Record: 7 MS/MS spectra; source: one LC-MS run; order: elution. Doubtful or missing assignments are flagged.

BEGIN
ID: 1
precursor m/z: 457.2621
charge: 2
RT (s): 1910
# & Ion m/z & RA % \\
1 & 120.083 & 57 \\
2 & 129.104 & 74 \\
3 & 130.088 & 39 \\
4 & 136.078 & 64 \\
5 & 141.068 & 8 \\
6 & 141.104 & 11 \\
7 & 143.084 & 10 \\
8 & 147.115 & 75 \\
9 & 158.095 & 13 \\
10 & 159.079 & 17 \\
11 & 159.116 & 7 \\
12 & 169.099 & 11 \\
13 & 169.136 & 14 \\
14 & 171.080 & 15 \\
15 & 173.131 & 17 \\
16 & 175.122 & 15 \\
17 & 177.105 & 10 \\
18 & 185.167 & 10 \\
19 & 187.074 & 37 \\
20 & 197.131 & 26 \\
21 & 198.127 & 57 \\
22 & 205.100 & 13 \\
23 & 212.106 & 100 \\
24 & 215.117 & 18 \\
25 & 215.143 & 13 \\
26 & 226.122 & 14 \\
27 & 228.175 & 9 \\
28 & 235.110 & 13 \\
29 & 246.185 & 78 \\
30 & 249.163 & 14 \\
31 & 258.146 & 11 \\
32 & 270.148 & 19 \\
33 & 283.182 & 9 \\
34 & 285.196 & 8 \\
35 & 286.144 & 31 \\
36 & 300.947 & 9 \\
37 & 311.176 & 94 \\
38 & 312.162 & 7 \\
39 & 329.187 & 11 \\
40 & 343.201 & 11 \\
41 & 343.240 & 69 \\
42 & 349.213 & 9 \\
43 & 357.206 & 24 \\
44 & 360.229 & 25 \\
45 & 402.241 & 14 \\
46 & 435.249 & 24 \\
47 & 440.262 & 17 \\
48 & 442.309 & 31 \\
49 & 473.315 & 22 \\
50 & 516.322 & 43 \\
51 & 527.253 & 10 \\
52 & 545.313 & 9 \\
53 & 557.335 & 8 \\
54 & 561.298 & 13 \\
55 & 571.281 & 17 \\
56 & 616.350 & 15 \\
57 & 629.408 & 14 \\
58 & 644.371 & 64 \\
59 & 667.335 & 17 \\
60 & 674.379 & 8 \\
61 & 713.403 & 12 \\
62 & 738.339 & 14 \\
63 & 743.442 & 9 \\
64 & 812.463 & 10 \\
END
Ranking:
  TS(-18.01)VSDVPVK, probability 60%
  T(-18.01)SVSDVPVK, probability 25%
Too few site-determining ions to place the modification firmly.
Identified fragments, assuming the first: 129.104 = y1-H2O, 130.088 = y1-NH3, 143.084 = a2, 147.115 = y1, 171.080 = b2, 228.175 = y2-H2O, 246.185 = y2, 270.148 = b3, 312.162 = int. DVP, 343.240 = y3, 442.309 = y4, 557.335 = y5, 571.281 = b6, 644.371 = y6, 743.442 = y7, 812.463 = y8

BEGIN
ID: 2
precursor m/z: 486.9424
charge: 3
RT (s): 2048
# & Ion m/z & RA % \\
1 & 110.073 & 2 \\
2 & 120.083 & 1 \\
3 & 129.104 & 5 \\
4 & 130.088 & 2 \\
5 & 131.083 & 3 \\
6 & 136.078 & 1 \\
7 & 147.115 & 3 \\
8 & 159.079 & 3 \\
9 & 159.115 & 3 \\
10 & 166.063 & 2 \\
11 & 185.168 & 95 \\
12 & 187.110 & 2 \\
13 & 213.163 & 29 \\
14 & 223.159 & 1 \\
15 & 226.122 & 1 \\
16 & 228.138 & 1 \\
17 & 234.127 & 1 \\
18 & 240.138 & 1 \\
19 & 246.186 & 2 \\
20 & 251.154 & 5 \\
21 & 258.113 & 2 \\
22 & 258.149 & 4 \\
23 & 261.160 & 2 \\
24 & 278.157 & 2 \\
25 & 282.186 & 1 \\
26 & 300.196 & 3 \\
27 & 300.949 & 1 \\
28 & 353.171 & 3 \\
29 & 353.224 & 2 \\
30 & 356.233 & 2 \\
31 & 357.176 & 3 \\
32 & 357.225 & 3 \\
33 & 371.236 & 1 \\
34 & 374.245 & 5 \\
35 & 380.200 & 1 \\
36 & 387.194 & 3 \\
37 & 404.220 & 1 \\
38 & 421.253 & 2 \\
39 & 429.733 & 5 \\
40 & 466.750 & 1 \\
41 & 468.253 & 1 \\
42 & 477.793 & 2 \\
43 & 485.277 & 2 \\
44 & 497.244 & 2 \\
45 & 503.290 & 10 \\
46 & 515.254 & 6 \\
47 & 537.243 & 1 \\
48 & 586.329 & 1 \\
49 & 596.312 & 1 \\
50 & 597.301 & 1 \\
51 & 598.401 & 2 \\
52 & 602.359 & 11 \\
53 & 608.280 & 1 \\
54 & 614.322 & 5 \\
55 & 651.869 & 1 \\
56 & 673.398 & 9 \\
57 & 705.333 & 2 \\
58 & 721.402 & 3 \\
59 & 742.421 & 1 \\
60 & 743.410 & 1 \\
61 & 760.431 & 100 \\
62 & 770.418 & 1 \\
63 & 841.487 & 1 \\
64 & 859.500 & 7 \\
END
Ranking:
  DIQKLHEALFNK via the M+3 peak, probability 55%
  DIQ(+0.98)KLHEALFNK via the M+2 peak, probability 5%
A deamidated peptide is hard to tell from a heavier isotope of the unmodified one.
Identified fragments, assuming the first: 110.073 = imm H, 120.083 = imm F, 129.104 = y1-H2O, 130.088 = y1-NH3, 131.083 = y2++, 147.115 = y1, 261.160 = y2, 357.176 = b3, 429.733 = y7++, 468.253 = b8++, 485.277 = b4, 721.402 = y6

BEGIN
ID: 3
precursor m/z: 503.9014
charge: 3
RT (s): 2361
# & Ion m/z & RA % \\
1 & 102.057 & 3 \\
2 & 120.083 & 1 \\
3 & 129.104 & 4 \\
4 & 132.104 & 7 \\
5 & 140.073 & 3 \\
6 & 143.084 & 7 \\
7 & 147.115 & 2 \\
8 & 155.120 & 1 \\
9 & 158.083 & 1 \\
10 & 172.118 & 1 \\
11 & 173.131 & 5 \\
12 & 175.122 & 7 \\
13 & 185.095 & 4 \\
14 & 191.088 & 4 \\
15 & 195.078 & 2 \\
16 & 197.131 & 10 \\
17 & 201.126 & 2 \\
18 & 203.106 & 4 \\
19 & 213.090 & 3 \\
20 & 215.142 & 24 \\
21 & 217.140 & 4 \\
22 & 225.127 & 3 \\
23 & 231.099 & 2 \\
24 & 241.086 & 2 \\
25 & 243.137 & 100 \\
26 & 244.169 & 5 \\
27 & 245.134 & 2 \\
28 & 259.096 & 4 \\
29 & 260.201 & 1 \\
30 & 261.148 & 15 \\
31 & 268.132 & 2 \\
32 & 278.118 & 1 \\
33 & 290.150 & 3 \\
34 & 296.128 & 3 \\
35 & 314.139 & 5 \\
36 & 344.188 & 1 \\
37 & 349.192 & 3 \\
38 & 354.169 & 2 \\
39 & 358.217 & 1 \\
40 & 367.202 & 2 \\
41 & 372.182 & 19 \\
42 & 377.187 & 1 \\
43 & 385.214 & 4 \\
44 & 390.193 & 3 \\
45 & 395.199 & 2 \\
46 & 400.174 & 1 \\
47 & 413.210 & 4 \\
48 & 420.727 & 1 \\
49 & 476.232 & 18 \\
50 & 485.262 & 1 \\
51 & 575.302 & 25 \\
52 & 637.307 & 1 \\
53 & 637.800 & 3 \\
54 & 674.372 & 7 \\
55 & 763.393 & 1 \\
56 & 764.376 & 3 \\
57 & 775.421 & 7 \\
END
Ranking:
  SMQFDHYEEVPK, probability 30%
Identified fragments: 120.083 = imm F, 147.115 = y1, 172.118 = y3++, 191.088 = a2, 244.169 = y2, 637.307 = y10-H2O++, 637.800 = y10-NH3++, 764.376 = y6

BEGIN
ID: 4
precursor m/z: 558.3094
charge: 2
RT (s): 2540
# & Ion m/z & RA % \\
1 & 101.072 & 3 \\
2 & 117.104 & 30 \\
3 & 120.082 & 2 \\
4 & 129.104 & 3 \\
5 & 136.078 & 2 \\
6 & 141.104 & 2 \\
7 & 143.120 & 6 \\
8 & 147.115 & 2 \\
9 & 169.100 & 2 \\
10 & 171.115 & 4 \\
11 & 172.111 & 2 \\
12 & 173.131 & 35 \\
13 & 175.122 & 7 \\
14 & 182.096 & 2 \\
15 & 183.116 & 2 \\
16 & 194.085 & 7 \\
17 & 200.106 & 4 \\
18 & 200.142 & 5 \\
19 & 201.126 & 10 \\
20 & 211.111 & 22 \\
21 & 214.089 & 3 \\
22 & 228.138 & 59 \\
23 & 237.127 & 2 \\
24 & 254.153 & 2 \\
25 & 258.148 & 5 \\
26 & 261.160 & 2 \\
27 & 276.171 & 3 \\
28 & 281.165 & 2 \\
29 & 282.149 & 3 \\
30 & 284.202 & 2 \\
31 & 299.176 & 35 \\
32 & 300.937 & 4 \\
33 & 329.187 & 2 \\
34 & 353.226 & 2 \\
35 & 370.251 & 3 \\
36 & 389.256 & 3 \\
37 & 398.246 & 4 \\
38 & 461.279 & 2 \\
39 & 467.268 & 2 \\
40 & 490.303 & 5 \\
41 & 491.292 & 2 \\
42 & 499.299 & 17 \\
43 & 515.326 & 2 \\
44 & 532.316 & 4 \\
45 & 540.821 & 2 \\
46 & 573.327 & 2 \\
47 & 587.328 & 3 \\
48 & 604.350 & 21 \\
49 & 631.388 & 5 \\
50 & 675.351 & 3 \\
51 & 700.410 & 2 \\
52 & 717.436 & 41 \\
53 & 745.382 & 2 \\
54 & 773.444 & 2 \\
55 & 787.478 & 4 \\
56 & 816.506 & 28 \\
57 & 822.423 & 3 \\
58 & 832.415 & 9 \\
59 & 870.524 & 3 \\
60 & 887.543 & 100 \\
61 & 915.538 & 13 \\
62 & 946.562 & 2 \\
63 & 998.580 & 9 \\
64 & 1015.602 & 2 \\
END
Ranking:
  GLISN(+0.98)DSPIAK, probability 55%
Identified fragments: 129.104 = y1-H2O, 143.120 = a2, 147.115 = y1, 171.115 = b2, 200.142 = y2-H2O, 201.126 = y2-NH3, 284.202 = b3, 353.226 = b4-H2O, 515.326 = y5, 745.382 = y7, 832.415 = y8

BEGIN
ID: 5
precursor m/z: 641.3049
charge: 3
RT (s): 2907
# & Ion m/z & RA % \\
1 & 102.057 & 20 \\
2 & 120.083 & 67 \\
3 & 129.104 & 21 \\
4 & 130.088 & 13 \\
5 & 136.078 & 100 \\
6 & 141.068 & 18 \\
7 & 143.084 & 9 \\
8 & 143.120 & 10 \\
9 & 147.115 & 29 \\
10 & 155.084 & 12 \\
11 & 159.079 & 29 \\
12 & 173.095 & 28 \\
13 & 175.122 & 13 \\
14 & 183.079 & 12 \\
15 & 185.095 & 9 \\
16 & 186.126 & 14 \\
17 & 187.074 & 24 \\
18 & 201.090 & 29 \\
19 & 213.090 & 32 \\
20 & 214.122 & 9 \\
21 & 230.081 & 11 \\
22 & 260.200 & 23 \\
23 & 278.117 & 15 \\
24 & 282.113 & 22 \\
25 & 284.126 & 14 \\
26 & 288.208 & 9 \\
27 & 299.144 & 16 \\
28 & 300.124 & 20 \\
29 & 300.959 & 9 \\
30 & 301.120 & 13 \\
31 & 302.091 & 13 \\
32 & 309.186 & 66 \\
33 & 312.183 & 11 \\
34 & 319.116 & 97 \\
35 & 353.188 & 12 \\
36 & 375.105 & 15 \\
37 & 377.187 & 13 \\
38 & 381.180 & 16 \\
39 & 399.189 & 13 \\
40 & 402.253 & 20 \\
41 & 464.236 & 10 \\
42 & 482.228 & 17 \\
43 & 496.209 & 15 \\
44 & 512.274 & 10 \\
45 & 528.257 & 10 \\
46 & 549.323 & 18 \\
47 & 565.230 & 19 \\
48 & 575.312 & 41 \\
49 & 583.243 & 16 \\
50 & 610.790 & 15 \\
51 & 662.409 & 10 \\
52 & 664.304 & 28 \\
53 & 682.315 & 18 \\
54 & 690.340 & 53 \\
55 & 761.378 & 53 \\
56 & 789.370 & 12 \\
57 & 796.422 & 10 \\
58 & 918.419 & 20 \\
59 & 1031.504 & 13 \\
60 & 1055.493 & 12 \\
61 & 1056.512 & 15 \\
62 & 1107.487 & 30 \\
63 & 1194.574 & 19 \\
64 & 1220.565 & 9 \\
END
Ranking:
  GEYYNVYIENSFEHR via the M+2 peak, probability 85%
Identified fragments: 102.057 = imm E, 120.083 = imm F, 136.078 = imm Y, 159.079 = a2, 175.122 = y1, 187.074 = b2, 312.183 = y2, 377.187 = int. YNV, 789.370 = y6, 918.419 = y7, 1031.504 = y8, 1194.574 = y9

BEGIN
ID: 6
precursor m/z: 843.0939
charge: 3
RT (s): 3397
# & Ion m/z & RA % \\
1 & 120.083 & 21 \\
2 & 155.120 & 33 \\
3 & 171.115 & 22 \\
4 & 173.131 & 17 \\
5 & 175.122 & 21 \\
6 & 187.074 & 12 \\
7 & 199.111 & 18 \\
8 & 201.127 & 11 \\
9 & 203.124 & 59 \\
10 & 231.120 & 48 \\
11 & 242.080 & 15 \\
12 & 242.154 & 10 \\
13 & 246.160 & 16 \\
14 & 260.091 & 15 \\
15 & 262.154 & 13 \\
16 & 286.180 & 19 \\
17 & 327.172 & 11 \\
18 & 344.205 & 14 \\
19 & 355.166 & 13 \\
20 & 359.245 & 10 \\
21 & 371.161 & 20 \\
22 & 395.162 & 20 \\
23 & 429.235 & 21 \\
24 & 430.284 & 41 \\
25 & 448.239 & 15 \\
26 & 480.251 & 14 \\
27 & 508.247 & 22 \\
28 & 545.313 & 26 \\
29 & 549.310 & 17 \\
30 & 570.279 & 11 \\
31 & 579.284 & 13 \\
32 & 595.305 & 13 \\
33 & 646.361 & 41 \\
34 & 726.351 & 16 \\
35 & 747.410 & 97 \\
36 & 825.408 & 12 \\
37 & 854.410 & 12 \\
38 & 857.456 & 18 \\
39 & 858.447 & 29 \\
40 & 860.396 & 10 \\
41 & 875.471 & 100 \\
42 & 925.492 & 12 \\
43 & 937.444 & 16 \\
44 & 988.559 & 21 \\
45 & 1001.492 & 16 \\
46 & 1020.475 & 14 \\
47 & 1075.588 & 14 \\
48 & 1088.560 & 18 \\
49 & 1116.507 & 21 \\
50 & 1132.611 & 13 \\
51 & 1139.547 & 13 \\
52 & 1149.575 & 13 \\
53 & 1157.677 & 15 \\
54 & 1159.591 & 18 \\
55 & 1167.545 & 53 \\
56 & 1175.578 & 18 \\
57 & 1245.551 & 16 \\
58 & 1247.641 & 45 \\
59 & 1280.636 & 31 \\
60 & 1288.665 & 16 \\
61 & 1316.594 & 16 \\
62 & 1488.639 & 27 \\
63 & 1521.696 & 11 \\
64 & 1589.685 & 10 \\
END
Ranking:
  VMLYFHDGGFIN(+0.98)GSIQTTDALAR, probability 99%
Error: +15.2 ppm
Identified fragments: 120.083 = imm F, 173.131 = int. SI-CO, 175.122 = y1, 187.074 = int. DA, 201.127 = int. SI, 203.124 = a2, 231.120 = b2, 242.080 = int. N(+0.98)GS-H2O, 242.154 = int. IQ, 246.160 = y2, 260.091 = int. N(+0.98)GS, 344.205 = b3, 359.245 = y3, 429.235 = y8-H2O++, 430.284 = y4, 545.313 = y5, 646.361 = y6, 747.410 = y7, 857.456 = y8-H2O, 858.447 = y8-NH3, 875.471 = y8, 988.559 = y9, 1020.475 = b9, 1075.588 = y10, 1132.611 = y11, 1139.547 = a10, 1167.545 = b10, 1247.641 = y12, 1280.636 = b11, 1521.696 = b14-H2O

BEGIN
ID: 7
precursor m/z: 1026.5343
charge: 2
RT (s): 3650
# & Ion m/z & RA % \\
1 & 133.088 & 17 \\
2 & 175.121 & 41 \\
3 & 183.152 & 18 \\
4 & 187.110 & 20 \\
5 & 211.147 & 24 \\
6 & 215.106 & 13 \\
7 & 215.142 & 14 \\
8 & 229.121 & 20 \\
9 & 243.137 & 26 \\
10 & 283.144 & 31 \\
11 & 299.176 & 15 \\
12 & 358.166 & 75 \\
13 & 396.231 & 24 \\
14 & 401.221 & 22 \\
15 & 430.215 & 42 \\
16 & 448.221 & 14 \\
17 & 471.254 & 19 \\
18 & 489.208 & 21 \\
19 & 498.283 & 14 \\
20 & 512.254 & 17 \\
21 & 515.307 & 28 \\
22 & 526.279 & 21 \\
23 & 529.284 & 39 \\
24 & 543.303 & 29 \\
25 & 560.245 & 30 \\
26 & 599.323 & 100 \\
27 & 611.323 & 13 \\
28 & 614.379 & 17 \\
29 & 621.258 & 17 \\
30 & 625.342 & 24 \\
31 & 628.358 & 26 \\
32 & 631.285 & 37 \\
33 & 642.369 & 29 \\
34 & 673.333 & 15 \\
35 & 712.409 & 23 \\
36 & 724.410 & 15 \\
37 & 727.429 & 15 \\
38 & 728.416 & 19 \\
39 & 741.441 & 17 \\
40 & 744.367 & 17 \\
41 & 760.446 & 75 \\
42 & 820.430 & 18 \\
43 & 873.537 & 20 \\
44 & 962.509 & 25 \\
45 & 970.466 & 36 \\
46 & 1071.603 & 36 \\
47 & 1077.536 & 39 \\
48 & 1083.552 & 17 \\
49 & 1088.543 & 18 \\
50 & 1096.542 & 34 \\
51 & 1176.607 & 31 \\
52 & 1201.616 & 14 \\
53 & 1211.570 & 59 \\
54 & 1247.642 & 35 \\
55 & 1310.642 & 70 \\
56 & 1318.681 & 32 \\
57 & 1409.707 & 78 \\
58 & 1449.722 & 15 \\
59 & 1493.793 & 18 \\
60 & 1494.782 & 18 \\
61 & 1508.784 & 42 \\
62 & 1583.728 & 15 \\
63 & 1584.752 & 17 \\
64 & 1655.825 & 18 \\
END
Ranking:
  LPANFVVVDFETTGLSADR via the M+1 peak, probability 90%
Identified fragments: 175.121 = y1, 183.152 = a2, 211.147 = b2, 283.144 = int. PAN, 396.231 = b4, 430.215 = y4-H2O, 448.221 = y4, 515.307 = a5, 526.279 = b5-NH3, 529.284 = int. PANFV, 543.303 = b5, 614.379 = a6, 625.342 = b6-NH3, 628.358 = int. PANFVV, 642.369 = b6, 724.410 = b7-NH3, 741.441 = b7, 820.430 = y8, 1096.542 = y10, 1211.570 = y11, 1310.642 = y12, 1409.707 = y13, 1508.784 = y14

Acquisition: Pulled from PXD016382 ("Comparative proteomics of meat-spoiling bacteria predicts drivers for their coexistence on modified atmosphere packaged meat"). Enzyme: trypsin. Instrument and fragmentation method: Q Exactive HF-X, HCD.